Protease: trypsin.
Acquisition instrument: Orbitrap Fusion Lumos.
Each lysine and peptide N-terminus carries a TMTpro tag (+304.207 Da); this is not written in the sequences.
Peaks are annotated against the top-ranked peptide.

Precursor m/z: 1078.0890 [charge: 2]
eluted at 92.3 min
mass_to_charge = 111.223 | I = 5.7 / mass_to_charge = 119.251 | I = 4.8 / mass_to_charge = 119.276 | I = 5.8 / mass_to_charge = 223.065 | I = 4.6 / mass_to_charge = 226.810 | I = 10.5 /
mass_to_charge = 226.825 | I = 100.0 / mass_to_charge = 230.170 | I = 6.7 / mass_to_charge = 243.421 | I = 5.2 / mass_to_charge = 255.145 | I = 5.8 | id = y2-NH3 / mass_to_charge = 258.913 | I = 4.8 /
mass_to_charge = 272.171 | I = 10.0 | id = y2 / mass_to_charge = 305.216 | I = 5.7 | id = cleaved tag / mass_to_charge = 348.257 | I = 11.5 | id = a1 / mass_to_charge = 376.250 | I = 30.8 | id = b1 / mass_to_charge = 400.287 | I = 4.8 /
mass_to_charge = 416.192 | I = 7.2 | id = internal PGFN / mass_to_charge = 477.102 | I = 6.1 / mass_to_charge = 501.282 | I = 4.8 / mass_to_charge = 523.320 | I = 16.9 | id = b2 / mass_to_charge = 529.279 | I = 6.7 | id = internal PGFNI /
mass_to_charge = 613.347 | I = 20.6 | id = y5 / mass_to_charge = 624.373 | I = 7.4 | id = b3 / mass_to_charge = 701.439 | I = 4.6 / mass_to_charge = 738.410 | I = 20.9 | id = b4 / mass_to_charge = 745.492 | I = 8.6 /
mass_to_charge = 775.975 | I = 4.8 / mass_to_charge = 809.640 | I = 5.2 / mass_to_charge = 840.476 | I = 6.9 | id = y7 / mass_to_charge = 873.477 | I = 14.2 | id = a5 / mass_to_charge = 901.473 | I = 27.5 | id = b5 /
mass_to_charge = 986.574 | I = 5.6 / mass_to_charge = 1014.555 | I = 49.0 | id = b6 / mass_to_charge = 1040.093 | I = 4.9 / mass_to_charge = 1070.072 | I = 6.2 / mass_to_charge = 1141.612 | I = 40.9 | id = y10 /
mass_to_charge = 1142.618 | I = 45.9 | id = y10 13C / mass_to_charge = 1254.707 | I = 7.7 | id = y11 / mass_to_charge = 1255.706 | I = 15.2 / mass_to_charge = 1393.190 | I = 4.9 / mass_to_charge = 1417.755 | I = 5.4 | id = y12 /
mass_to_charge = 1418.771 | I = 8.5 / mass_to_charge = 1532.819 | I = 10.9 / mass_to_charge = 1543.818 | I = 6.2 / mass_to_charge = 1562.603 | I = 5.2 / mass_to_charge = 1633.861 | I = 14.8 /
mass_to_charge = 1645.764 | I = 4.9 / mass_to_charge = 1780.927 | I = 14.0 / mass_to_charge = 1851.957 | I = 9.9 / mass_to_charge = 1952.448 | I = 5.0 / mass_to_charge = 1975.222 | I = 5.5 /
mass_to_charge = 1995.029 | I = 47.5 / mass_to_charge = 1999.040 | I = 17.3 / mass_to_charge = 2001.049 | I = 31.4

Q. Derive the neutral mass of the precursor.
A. The calculation (m/z − 1.00728) × 2 returns 2154.163 Da.

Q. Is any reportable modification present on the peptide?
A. No, none.

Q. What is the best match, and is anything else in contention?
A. AFTNYLPGFNIPMLPR
Match probability: 99%

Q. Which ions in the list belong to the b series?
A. b1, b2, b3, b4, b5 and b6.

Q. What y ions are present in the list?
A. y2, y5, y7, y10, y11 and y12.

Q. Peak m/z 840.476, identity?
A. m/z 840.476 is due to y7, that is, the last 7 residues (NIPMLPR), charge 1+.

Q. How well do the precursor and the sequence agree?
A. Computed m/z 1078.0883, giving +0.6 ppm error.